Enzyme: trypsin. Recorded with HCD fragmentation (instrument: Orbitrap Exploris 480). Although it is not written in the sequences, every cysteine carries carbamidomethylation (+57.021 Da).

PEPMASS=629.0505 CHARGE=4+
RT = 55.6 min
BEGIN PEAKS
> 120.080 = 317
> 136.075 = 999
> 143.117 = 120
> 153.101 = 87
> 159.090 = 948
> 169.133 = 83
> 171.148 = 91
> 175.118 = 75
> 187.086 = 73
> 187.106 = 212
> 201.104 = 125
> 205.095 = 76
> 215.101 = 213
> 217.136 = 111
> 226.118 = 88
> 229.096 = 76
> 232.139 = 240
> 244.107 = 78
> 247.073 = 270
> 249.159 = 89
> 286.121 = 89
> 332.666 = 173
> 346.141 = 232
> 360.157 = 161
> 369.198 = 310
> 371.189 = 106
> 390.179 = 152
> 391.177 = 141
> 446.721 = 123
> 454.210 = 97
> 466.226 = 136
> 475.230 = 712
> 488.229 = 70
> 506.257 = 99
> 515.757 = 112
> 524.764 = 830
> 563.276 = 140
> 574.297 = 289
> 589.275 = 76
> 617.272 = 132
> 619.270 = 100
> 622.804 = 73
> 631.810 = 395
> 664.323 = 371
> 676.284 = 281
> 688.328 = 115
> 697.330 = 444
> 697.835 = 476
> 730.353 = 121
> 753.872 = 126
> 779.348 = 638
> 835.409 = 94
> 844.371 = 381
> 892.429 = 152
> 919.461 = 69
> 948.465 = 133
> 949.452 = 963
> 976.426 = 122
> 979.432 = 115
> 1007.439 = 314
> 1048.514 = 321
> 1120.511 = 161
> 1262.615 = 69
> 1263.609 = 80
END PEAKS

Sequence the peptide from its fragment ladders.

Given a precursor m/z of 629.0505 and a charge of 4+, the neutral mass equals 2512.173 Da.

For the y series, read from the C-terminus and start from water plus a proton (19.018):
y1 175.118: +156.100 = R
y2 232.139: +57.021 = G
y3 369.198: +137.059 = H
y4 506.257: +137.059 = H
y5 563.276: +57.019 = G
y6 664.323: +101.047 = T
y7 779.348: +115.025 = D
y8 892.429: +113.081 = L/I
y9 949.452: +57.023 = G
y10 1048.514: +99.062 = V
y12 1262.615: +214.101 = perhaps D + V (order unknown)
Delta (MH+ - last y): 1250.57 = a stretch of undetermined residues

b ions: N-terminus first, starting mass one proton (1.007):
b2 205.095: +204.088 = perhaps F + G (order unknown)
b3 391.177: +186.082 = W
b4 488.229: +97.052 = P
b5 619.270: +131.041 = M
b6 676.284: +57.014 = G
b8 844.371: +168.087 = perhaps A + P (order unknown)
b9 1007.439: +163.068 = Y
b10 1120.511: +113.072 = L/I

Across the two ladders, b 1120.511 to the complement of y 1262.615: 131.06 = M

Combined: [204.088]WPMG[168.087]YLM[214.101]VGLDTGHHGR. These steps give only the mass of each gap. L stands for leucine or isoleucine, which have the same mass.

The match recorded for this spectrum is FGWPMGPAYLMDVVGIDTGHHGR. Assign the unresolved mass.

FG accounts for the 204.088 gap (calc. 204.090).
PA accounts for the 168.087 gap (calc. 168.090).
DV accounts for the 214.101 gap (calc. 214.095).
Calculated mass 2512.178 Da; observed 2512.173 Da.

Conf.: confident
Labelled peaks:
136.08,immonium Y
949.45,y9
159.09,immonium W
524.76,y10^2
475.23,y9^2
779.35,y7
697.84,y13^2+i
697.33,y13^2
631.81,y12^2
844.37,b8
664.32,y6
1048.51,y10
120.08,immonium F
1007.44,b9
369.20,y3
574.30,y11^2
676.28,b6
247.07,int. MD
232.14,y2
346.14,int. MDV
215.10,int. DV
187.11,int. DV-CO
332.67,y6^2
360.16,int. LMD
1120.51,b10
390.18,y7^2
892.43,y8
391.18,b3
563.28,y5
466.23,y9-H2O^2
617.27,int. PMGPAY
753.87,y14^2
446.72,y8^2
688.33,y13-H2O^2
515.76,y10-H2O^2
371.19,int. DVVG
619.27,b5
506.26,y4
454.21,int. PMGPA
835.41,y15^2
286.12,int. PMG
226.12,int. GPA
1263.61,y12+i
244.11,int. GW
205.10,b2
175.12,y1
622.80,y12-H2O^2
187.09,b2-H2O
488.23,b4
919.46,y17^2
1262.62,y12